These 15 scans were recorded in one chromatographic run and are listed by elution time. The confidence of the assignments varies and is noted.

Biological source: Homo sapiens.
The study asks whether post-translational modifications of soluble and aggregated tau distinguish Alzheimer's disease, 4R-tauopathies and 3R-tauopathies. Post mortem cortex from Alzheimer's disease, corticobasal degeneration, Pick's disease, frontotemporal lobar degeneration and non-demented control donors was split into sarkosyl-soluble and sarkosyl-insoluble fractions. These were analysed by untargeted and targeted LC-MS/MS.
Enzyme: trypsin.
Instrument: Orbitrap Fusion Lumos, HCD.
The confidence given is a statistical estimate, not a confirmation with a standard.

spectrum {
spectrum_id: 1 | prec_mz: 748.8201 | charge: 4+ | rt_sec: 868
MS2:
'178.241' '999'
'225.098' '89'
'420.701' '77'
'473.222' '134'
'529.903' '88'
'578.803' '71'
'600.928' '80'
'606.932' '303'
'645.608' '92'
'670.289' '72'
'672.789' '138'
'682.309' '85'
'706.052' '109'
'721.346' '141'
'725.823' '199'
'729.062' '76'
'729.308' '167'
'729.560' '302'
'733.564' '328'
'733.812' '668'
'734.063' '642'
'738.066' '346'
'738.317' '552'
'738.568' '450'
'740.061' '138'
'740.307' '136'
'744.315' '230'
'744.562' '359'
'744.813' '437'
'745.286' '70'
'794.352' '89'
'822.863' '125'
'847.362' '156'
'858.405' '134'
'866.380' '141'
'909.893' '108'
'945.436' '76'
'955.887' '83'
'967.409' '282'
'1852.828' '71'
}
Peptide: [+43.0058]-QGSHYEQSVDSSGHSGSHHSHTTSQER
Confidence in the match: likely, 65%
Other candidates: something unlisted, long shot, 35%
Annotation:
y7-H2O^2+	420.701
y8^2+	473.222
y14^3+	529.903
y17^3+	606.932
y12^2+	682.309
y26^4+	706.052
y6	721.346
y13^2+	725.823
precursor-H2O^4+	744.315
precursor-NH3^4+	744.562
precursor-NH3^4+ 13C	744.813
b6	745.286
y14^2+	794.352
y15^2+	822.863
y23^3+	847.362
y7	858.405
y16^2+	866.380
y17^2+	909.893
y8	945.436
b18^2+	955.887
y18^2+	967.409

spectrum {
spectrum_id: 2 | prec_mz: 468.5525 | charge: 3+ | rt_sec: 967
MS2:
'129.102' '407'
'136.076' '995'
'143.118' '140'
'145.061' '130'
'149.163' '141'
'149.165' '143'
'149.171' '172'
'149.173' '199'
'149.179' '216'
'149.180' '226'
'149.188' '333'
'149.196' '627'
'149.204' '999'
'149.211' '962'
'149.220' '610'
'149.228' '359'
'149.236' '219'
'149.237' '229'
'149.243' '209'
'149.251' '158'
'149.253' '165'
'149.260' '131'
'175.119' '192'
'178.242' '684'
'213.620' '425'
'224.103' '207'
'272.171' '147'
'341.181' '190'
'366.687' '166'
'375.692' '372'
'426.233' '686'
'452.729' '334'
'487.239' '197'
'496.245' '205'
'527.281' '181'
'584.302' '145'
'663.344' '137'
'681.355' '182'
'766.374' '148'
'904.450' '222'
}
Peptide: SGYSSPGSPGTPGSR[+10.0083]
Confidence in the match: very likely, 90%
Bonds covered: 5 of 14 | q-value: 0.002 | Protein: Microtubule-associated protein tau (MAPT, P10636)
Annotation:
imm(Y)	136.076
b2	145.061
y4^2+	213.620
y7^2+	341.181
y8-H2O^2+	375.692
y4	426.233
y10-H2O^2+	452.729
y11-H2O^2+	496.245
y5	527.281
y6	584.302
y7-H2O	663.344
y7	681.355
y10-H2O	904.450

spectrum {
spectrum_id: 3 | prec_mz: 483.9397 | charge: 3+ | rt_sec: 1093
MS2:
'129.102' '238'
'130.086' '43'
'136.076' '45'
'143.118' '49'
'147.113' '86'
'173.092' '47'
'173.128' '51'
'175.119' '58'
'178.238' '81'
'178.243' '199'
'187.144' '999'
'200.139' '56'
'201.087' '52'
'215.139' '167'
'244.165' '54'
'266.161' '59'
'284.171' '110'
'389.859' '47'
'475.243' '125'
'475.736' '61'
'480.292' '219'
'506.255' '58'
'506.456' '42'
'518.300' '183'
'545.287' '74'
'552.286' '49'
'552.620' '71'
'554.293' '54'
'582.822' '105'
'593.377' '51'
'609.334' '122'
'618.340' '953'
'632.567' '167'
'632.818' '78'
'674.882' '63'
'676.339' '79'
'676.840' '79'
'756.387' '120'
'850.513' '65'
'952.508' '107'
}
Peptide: TIAEGQEKIPVHK
Confidence in the match: near certain, 99%
Bonds covered: 9 of 12 | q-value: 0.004 | Protein: Glutaminase kidney isoform, mitochondrial (GLS, O94925)
Annotation:
y1-H2O	129.102
y1-NH3	130.086
y1	147.113
internal AE-CO	173.092
a2	187.144
internal AE	201.087
b2	215.139
y2-H2O	266.161
y2	284.171
y4	480.292
y9^2+	518.300
y10^2+	582.822
y5	593.377
y11-H2O^2+	609.334
y11^2+	618.340
y12^2+	674.882
y7	850.513
b9-H2O	952.508

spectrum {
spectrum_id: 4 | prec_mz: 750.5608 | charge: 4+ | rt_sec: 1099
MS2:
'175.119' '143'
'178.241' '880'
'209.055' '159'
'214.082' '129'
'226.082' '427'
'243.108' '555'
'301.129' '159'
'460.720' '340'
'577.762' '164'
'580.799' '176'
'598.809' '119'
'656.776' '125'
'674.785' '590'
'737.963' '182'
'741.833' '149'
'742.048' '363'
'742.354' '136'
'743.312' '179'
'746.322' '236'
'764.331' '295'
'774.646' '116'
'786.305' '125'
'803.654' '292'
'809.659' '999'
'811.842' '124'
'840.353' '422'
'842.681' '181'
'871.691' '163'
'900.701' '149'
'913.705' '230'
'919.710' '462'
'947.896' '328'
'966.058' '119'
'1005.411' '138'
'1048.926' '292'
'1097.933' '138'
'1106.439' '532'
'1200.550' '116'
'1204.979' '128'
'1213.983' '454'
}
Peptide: NQGSSVSQDSDSQGHSEDSERW[+31.9898]SGSASR
Confidence in the match: likely, 80%
Other candidates: something unlisted, long shot, 20%
Annotation:
y1	175.119
b2-NH3	226.082
b2	243.108
y8-H2O^2+	460.720
y10^2+	577.762
y20^3+	737.963
y13^2+	743.312
y7-H2O	764.331
y22^3+	809.659
y14^2+	811.842
y15^2+	840.353
y23^3+	842.681
y24^3+	871.691
y25^3+	900.701
y26^3+	919.710
y17^2+	947.896
y18^2+	1005.411
y19^2+	1048.926
y20-NH3^2+	1097.933
y20^2+	1106.439
y22-H2O^2+	1204.979
y22^2+	1213.983

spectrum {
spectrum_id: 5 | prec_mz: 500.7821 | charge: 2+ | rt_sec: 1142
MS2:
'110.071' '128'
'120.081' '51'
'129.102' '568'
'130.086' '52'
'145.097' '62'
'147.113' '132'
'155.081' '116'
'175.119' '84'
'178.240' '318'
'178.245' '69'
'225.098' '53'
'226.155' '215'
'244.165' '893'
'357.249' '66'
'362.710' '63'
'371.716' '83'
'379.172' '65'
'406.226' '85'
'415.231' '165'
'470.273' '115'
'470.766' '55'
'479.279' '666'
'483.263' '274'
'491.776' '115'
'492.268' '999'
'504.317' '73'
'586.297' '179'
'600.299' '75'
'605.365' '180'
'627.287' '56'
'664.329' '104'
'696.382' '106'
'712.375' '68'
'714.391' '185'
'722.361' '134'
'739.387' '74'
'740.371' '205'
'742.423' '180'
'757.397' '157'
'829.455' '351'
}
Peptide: [+43.0058]-KSHTFLPK
Confidence in the match: very likely, 85%
Other candidates: something unlisted, long shot, 15%
Bonds covered: 7 of 7 | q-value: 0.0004 | Protein: 2',3'-cyclic-nucleotide 3'-phosphodiesterase (CNP, P09543)
Annotation:
imm(H)	110.071
imm(F)	120.081
y1-H2O	129.102
y1-NH3	130.086
y1	147.113
internal SH	225.098
y2-H2O	226.155
y2	244.165
y3	357.249
y6-H2O^2+	362.710
y6^2+	371.716
b3-NH3	379.172
y7-H2O^2+	406.226
y7^2+	415.231
precursor-H2O^2+	491.776
precursor-NH3^2+	492.268
y4	504.317
y5	605.365
b5-NH3	627.287
b6-H2O	739.387
b6-NH3	740.371
y6	742.423
b6	757.397
y7	829.455

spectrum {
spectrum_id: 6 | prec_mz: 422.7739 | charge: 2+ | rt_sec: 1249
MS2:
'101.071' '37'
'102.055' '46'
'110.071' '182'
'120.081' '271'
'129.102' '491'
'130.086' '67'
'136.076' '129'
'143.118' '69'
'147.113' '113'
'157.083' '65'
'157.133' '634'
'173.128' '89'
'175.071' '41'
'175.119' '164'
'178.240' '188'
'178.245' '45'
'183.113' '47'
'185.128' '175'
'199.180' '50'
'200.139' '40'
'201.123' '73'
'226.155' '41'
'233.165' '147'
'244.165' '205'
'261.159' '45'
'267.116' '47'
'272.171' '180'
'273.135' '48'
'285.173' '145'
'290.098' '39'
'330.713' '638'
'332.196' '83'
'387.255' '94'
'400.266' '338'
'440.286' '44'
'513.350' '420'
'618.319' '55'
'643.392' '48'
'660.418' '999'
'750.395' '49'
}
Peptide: AIFIKPR
Confidence in the match: very likely, 95%
Bonds covered: 6 of 6 | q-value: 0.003 | Protein: Disks large homolog 2 (DLG2, Q15700)
Annotation:
imm(F)	120.081
a2	157.133
y1	175.119
b2	185.128
internal KP	226.155
internal IF-CO	233.165
internal IF	261.159
y2	272.171
y5^2+	330.713
b3	332.196
y6^2+	387.255
y3	400.266
y4	513.350
y5-NH3	643.392
y5	660.418

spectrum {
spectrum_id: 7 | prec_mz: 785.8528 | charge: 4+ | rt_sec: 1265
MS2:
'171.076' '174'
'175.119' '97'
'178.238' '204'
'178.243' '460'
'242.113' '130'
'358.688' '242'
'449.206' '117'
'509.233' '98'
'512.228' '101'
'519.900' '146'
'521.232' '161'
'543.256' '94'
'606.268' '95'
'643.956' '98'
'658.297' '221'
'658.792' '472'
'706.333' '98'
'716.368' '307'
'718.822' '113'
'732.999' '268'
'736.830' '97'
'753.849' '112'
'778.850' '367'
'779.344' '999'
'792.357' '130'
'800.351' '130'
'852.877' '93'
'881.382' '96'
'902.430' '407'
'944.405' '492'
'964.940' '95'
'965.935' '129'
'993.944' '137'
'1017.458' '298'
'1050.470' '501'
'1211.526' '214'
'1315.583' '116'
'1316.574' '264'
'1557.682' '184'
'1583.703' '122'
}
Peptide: unassigned

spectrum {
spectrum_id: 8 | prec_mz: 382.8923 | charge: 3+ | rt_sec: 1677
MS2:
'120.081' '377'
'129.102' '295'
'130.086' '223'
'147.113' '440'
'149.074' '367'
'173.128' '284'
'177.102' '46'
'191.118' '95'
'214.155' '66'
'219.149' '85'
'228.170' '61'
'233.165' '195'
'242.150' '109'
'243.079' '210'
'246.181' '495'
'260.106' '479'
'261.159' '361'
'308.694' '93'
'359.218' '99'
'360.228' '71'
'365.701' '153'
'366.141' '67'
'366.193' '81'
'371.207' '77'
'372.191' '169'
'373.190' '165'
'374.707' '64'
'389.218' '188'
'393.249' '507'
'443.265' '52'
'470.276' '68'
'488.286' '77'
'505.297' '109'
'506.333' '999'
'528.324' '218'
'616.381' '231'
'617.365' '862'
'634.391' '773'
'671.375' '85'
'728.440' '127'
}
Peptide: SIAFSLPQRK
Confidence in the match: toss-up, 60%
Other candidates: something unlisted, toss-up, 40%
Annotation:
imm(F)	120.081
y1-H2O	129.102
y1-NH3	130.086
y1	147.113
a2	173.128
y4	528.324
y6	728.440

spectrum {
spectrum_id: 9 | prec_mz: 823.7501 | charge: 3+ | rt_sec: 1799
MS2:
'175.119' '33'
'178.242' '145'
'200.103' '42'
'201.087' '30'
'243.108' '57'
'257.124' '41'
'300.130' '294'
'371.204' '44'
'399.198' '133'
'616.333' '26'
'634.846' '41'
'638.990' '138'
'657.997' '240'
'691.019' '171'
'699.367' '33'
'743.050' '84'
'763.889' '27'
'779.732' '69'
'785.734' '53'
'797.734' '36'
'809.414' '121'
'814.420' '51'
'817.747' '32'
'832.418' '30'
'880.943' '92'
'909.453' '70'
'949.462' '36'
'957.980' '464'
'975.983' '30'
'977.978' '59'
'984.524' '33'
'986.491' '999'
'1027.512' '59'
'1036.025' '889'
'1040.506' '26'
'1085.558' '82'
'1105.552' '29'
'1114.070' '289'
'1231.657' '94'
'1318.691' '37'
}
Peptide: [+43.0058]-AQGVVGPGPHEEQRPYPQGLPGR
Confidence in the match: very likely, 85%
Other candidates: something unlisted, long shot, 15%
Bonds covered: 14 of 22 | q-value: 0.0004 | Protein: Protein bassoon (BSN, Q9UPA5)
Annotation:
y1	175.119
b2	243.108
b3	300.130
a4	371.204
b4	399.198
y11^2+	634.846
y12^2+	699.367
y21^3+	743.050
y13^2+	763.889
y22^3+	785.734
precursor-H2O^3+	817.747
y14^2+	832.418
y15^2+	880.943
y16^2+	909.453
y17-NH3^2+	949.462
y17^2+	957.980
y18-NH3^2+	977.978
y9	984.524
y18^2+	986.491
y19-NH3^2+	1027.512
y19^2+	1036.025
y20^2+	1085.558
y21-NH3^2+	1105.552
y21^2+	1114.070

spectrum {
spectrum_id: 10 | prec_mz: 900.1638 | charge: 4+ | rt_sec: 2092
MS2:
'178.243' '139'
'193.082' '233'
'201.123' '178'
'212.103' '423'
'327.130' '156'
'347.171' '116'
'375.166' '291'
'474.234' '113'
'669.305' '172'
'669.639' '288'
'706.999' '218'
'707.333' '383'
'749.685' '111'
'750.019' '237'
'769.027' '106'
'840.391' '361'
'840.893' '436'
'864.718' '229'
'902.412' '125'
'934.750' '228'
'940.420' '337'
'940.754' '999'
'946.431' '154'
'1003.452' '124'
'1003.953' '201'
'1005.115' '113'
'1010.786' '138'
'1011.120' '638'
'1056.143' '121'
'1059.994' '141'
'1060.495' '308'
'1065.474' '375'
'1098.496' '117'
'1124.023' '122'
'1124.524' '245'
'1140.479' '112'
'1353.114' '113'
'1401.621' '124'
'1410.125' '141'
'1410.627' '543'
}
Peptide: HGGYKPSDEHKTDLNPDNLQGGDDLDPNYVLSS
Confidence in the match: very likely, 90%
Bonds covered: 8 of 32 | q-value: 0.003 | Protein: Creatine kinase B-type (CKB, P12277)
Annotation:
y2	193.082
internal NPD	327.130
internal PNY	375.166
internal PNYV	474.234
b19^3+	706.999
b19^3+ 13C	707.333
b20^3+	749.685
b20^3+ 13C	750.019
b15^2+	840.391
b15^2+ 13C	840.893
b26^3+	940.420
b26^3+ 13C	940.754
b17^2+	946.431
b18^2+	1003.452
b18^2+ 13C	1003.953
b28^3+	1010.786
b19^2+	1059.994
b19^2+ 13C	1060.495
b20^2+	1124.023
b20^2+ 13C	1124.524
b26-NH3^2+	1401.621
b26^2+	1410.125

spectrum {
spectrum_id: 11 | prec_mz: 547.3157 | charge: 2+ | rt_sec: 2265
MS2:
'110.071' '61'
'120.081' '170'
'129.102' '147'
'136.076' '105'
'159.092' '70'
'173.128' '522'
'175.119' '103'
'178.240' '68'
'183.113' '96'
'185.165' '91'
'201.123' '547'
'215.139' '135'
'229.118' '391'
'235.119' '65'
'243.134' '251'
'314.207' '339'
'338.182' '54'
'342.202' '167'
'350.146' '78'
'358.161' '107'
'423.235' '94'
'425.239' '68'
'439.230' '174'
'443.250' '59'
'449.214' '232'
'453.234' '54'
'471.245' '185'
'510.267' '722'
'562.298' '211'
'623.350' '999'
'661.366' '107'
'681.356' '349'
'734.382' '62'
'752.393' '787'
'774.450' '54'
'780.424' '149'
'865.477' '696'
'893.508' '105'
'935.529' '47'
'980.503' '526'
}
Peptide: SLLVPDHVIT
Confidence in the match: likely, 70%
Other candidates: something unlisted, long shot, 30%
Annotation:
imm(H)	110.071
a2	173.128
b2-H2O	183.113
b2	201.123
y2-H2O	215.139
b3	314.207
internal PDH	350.146
internal LVPD	425.239
internal VPDH	449.214
internal PDHVI	562.298
y6	681.356
y7	780.424
y8	893.508

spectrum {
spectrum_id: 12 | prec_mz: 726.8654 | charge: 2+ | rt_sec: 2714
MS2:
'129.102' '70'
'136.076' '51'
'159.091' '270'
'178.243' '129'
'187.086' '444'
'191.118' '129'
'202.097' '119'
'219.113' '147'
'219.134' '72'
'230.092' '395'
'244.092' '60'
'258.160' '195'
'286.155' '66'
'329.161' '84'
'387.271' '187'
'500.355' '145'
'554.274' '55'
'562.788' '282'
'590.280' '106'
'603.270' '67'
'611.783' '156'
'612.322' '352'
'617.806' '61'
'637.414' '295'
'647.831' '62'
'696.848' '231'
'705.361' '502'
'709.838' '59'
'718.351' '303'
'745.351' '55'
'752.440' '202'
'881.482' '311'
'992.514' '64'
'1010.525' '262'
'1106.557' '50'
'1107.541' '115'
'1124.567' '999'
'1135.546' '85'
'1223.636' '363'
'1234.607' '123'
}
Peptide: AFVTDWDKVTATV
Confidence in the match: long shot, 30%
Other candidates: something unlisted, likely, 70%
Annotation:
imm(W)	159.091
a2	191.118
b2	219.113
y2	219.134
b11^2+	617.806
precursor-NH3^2+	718.351
b11	1234.607

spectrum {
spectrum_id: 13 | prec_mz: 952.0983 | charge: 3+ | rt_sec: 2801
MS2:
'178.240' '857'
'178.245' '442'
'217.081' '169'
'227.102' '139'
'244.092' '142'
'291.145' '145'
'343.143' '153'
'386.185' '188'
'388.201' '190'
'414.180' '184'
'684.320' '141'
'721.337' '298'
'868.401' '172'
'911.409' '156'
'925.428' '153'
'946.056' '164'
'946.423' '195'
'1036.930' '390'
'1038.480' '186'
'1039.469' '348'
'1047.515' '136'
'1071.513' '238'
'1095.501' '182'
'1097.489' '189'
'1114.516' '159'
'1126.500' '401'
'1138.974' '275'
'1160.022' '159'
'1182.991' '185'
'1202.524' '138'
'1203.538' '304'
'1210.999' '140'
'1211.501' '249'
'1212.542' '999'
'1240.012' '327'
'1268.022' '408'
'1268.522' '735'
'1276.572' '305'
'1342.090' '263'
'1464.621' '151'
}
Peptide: [+43.0058]-KMGAPESGLAEYLFDKHTLGDSDNES
Confidence in the match: toss-up, 40%
Other candidates: something unlisted, toss-up, 60%
Annotation:
y2-H2O	217.081
b3-NH3	343.143
b4-NH3	414.180
precursor-NH3^3+	946.423
b11-NH3	1097.489
b11	1114.516
y11	1202.524
y22-H2O^2+	1203.538
y22^2+	1212.542
y24^2+	1276.572
y25^2+	1342.090
y13	1464.621

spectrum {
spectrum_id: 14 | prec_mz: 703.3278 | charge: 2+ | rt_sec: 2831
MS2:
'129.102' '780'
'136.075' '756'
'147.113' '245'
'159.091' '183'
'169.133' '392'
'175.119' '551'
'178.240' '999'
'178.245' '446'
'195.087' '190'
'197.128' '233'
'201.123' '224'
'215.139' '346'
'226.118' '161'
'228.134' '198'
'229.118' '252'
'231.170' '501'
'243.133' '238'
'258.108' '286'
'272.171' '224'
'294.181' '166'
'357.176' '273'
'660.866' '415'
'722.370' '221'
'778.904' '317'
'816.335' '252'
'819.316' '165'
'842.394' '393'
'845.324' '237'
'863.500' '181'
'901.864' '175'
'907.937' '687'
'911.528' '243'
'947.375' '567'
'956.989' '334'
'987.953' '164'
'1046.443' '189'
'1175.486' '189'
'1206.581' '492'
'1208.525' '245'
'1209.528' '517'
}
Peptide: ADAVQDSEMVELV
Confidence in the match: near certain, 99%
Bonds covered: 6 of 12 | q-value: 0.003 | Protein: Elongation factor Tu, mitochondrial (TUFM, P49411)
Annotation:
y2	231.170
b3	258.108
b4	357.176
b8	816.335
b9	947.375
b10	1046.443
b11	1175.486

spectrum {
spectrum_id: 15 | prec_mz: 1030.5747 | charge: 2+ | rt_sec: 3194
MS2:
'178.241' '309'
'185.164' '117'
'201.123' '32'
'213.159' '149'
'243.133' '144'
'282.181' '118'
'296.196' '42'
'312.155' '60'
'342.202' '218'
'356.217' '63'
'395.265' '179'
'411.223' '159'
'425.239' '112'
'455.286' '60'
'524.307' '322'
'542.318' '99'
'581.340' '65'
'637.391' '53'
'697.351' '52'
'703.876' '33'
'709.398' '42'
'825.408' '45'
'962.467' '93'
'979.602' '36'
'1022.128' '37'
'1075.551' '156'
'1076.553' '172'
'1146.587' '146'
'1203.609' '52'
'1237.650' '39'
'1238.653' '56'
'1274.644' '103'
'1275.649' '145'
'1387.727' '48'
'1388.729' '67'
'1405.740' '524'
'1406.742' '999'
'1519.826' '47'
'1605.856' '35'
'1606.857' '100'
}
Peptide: VLELSIPASAEQIQHLAGAI
Confidence in the match: very likely, 90%
Bonds covered: 9 of 19 | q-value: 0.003 | Protein: Laminin subunit beta-2 (LAMB2, P55268)
Annotation:
a2	185.164
b2	213.159
internal IPA	282.181
b3	342.202
internal LEL	356.217
b4	455.286
b5-H2O	524.307
b5	542.318
y6	581.340
b6-H2O	637.391
y7	709.398
y12	1237.650
b12	1238.653
y14-H2O	1387.727
y14-H2O 13C	1388.729
y14	1405.740
y16	1605.856